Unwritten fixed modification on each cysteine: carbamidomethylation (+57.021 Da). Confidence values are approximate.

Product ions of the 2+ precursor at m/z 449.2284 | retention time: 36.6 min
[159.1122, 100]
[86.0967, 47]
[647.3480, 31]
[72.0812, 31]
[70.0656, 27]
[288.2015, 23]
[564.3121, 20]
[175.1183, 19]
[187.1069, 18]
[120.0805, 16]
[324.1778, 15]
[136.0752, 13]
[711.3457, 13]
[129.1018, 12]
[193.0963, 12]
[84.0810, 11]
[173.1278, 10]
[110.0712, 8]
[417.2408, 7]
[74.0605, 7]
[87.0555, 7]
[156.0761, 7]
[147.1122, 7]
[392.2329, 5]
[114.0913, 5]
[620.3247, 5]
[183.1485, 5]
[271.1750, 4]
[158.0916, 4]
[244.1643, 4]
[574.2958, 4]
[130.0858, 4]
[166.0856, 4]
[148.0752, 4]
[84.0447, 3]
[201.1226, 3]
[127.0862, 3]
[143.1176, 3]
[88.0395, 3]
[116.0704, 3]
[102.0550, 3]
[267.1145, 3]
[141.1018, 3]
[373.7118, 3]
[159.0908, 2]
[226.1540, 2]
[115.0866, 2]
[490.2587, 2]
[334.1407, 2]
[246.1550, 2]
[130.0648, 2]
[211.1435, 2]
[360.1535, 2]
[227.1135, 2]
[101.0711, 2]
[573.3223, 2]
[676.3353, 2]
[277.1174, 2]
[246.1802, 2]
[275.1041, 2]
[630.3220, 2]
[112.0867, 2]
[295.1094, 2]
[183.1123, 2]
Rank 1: SVM[Oxidation]FELR [99%]
Elemental formula: C39H64N10O12S; Intensity explained: 60%; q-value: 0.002; From protein: Multifunctional fusion protein (rbcS, Q9TK51); Organism: Phaeodactylum tricornutum; Cleavage: one end was not made by the enzyme; Residues the ladder does not order: S1-V2
Fragment assignments:
y1: 175.1183
y2: 288.2015
y3: 417.2408
y4: 564.3121
y5: 711.3457
b2: 187.1069
b3: 334.1407
y1-NH3: 158.0916
y2-NH3: 271.1750
y5-CH4SO: 647.3480
a2: 159.1122
int(M[Oxidation]F-CO): 267.1145
int(FE): 277.1174
int(M[Oxidation]F): 295.1094
V immonium: 72.0812
E-H2O immonium: 84.0447
L/I immonium: 86.0967
E immonium: 102.0550
R-NH3 immonium: 112.0867
F immonium: 120.0805

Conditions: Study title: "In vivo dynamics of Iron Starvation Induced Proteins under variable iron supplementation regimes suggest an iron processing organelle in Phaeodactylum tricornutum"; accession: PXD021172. Sample organism: Phaeodactylum tricornutum. The sample: material: cells. The protein sample was treated with trypsin for digestion. Instrument of acquisition: Q Exactive Plus.